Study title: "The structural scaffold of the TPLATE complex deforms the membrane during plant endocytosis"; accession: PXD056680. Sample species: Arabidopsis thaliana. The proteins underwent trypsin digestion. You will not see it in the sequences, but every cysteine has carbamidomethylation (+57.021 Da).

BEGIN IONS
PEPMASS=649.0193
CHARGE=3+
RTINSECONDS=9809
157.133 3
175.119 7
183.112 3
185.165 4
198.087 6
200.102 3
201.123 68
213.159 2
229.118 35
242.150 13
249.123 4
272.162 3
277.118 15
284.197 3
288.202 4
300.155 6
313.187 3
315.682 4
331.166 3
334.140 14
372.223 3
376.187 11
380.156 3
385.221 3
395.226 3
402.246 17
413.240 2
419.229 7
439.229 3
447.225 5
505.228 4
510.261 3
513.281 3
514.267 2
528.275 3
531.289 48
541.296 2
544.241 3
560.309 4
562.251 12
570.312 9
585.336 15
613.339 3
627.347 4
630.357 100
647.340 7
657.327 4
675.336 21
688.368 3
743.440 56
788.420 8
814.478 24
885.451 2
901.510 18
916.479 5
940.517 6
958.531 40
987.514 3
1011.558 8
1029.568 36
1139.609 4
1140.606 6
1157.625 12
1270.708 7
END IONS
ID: DLFEGILQAGSAIVENLR
ID confidence: 0.99
Could also be: none
Modified residues: none
Molecular formula: C86H141N23O28
Explained intensity: 91%
Neutral mass: 1944.036 Da
Order taken from the database: D1-L2
Fragment assignments: 175.119 [y1], 288.202 [y2], 402.246 [y3], 531.289 [y4], 630.357 [y5], 315.682 [y5²⁺], 743.440 [y6], 372.223 [y6²⁺], 814.478 [y7], 901.510 [y8], 958.531 [y9], 1029.568 [y10], 1157.625 [y11], 1270.708 [y12], 229.118 [b2], 376.187 [b3], 505.228 [b4], 562.251 [b5], 675.336 [b6], 788.420 [b7], 916.479 [b8], 987.514 [b9], 385.221 [y3-NH3], 513.281 [y4-H2O], 514.267 [y4-NH3], 940.517 [y9-H2O], 1011.558 [y10-H2O], 1139.609 [y11-H2O], 1140.606 [y11-NH3], 570.312 [y11-H2O²⁺], 627.347 [y12-NH3²⁺], 544.241 [b5-H2O], 657.327 [b6-H2O], 201.123 [a2], 647.340 [a6], 185.165 [internal IV-CO], 200.102 [internal QA], 213.159 [internal IV], 242.150 [internal LQ], 249.123 [internal FE-CO], 272.162 [internal SAI], 277.118 [internal FE], 284.197 [internal GIL], 300.155 [internal EGI], 313.187 [internal LQA], 334.140 [internal FEG], 413.240 [internal EGIL], 447.225 [internal LFEG]